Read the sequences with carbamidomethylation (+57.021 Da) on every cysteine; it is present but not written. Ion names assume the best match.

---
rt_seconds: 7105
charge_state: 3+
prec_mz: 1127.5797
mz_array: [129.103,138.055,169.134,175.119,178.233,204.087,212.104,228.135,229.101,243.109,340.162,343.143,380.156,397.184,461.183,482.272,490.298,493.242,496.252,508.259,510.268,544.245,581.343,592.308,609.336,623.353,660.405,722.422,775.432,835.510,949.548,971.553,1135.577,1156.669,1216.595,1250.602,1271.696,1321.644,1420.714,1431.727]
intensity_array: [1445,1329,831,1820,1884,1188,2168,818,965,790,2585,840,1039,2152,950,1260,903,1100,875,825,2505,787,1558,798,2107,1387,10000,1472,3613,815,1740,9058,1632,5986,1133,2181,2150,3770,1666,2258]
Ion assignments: {"660.41": "y6", "971.55": "y9", "1156.67": "y11", "1321.64": "y24-NH3++", "775.43": "y7", "340.16": "int(PNQ)", "510.27": "int(PNQGI)", "1431.73": "y13", "212.10": "int(PN)", "397.18": "int(PNQG)", "1271.70": "y12", "609.34": "b6", "175.12": "y1", "949.55": "b9", "581.34": "a6", "722.42": "b7", "623.35": "int(PNQGII)", "1216.60": "y22++", "229.10": "int(PM)", "461.18": "int(CN(+0.98)GK)", "490.30": "y4", "496.25": "b5", "343.14": "int(NPM)", "169.13": "a2", "228.14": "int(IN)", "835.51": "b8", "592.31": "b6-NH3", "243.11": "int(NQ)", "544.25": "int(PMLSD)"}
Top hit: VPNQGIIINPMLSDETNICN(+0.98)GKPVDGLTTLR [90%]
Modifications: deamidation on N20
Precursor error: +1.7 ppm
Bonds covered: 13 of 30
Protein: Proteoglycan 4 (PRG4, Q92954)
Protein positions: 1128-1158
Species: Homo sapiens
Neutral mass: 3379.717 Da
Residues the ladder does not order: V1-G5, P10-I18, G21-K22, P23-V24, G26-L27, T28-L30

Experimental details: organism=Homo sapiens. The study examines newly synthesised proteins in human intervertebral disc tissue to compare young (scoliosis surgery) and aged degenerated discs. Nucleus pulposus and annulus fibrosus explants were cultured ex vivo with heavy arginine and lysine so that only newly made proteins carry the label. Conditions of this sample: material: nucleus pulposus; treatment: ex vivo explant culture with heavy arginine and lysine in hypoxia (1% oxygen); time: 7 days; medium: arginine- and lysine-free alpha-MEM with 10% dialysed FBS, Arg6 and Lys4. Cleaved with trypsin. Fragmentation: HCD; instrument: Orbitrap Fusion Lumos.